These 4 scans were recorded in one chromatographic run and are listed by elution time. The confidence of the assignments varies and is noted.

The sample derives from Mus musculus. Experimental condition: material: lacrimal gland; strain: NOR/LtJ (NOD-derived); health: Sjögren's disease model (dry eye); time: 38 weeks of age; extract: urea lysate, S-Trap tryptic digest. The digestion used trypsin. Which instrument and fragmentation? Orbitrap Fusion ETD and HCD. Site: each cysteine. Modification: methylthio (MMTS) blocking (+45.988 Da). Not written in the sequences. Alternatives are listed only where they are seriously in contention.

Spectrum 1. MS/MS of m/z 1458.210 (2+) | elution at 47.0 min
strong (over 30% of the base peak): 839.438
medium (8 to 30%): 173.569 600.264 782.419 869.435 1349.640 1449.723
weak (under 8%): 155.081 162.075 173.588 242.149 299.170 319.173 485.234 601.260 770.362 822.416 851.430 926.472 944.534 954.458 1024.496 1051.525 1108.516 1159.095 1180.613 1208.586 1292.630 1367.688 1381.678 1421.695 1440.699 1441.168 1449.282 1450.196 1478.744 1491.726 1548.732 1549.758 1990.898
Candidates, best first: {"AEGKLFM[+15.9949]LGSQNGSQGLDLEAARLSCR via the M+2 peak": 0.60, "none of these": 0.40}
Fragment matches: 1349.640 -> b13; 1292.630 -> b12; 822.416 -> y7; 1421.695 -> y26 2+; 1108.516 -> b22-H2O 2+; 1990.898 -> y19-NH3

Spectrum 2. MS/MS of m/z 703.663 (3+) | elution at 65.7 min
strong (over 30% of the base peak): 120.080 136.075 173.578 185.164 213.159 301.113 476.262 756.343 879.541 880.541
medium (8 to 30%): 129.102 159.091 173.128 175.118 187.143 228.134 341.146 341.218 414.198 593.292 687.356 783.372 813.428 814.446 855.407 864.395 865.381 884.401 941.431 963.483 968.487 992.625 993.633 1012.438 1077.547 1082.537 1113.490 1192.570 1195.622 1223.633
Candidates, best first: {"LVDESPENLTFYS[-18.0106]ENVDR": 0.15, "LVDESPENLTFYSENVD[-18.0106]R": 0.10, "LVDESPENLTFYSE[-18.0106]NVDR": 0.05, "none of these": 0.70}
Fragment matches (top candidate): 185.164 -> a2; 136.075 -> imm Y; 120.080 -> imm F; 213.159 -> b2; 175.118 -> y1; 341.146 -> int. PEN; 864.395 -> y7; 884.401 -> b8; 783.372 -> y13 2+

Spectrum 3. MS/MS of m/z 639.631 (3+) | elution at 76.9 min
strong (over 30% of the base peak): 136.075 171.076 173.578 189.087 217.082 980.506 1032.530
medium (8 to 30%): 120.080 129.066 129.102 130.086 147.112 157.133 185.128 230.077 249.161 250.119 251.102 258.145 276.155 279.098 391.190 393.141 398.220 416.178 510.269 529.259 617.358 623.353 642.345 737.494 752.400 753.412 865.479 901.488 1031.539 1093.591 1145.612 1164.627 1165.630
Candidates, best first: {"TDYDNYIMFHLIN[+0.9840]EK": 0.99}
Fragment matches: 136.075 -> imm Y; 1032.530 -> y8; 217.082 -> b2; 189.087 -> a2; 901.488 -> y7; 258.145 -> y2-H2O; 391.190 -> y3; 276.155 -> y2; 147.112 -> y1; 1145.612 -> y9; 129.102 -> y1-H2O; 120.080 -> imm F; 416.178 -> int. MFH; 617.358 -> y5; 398.220 -> int. FHL; 130.086 -> y1-NH3

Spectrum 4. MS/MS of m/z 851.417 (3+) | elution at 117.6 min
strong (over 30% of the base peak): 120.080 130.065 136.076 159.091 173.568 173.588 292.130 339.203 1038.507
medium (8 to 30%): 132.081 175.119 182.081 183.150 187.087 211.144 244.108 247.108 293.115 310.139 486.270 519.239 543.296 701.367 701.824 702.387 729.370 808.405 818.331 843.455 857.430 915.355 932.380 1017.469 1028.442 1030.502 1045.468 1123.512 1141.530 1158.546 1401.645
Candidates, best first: {"YGPENEQNLLWGLPLQFGWQY": 0.90}
Fragment matches: 159.091 -> imm W; 339.203 -> int. PLQ; 120.080 -> imm F; 1038.507 -> y8; 136.076 -> imm Y; 292.130 -> y2-H2O; 1045.468 -> b9; 1158.546 -> b10; 932.380 -> b8; 729.370 -> int. PLQFGW; 1141.530 -> b10-NH3; 915.355 -> b8-NH3; 183.150 -> int. LP-CO; 1401.645 -> b12; 486.270 -> int. PLQF; 211.144 -> int. LP; 182.081 -> y1; 1028.442 -> b9-NH3; 293.115 -> y2-NH3; 519.239 -> int. QFGW; 244.108 -> int. WG; 543.296 -> int. PLQFG; 310.139 -> y2; 1017.469 -> a9; 818.331 -> b7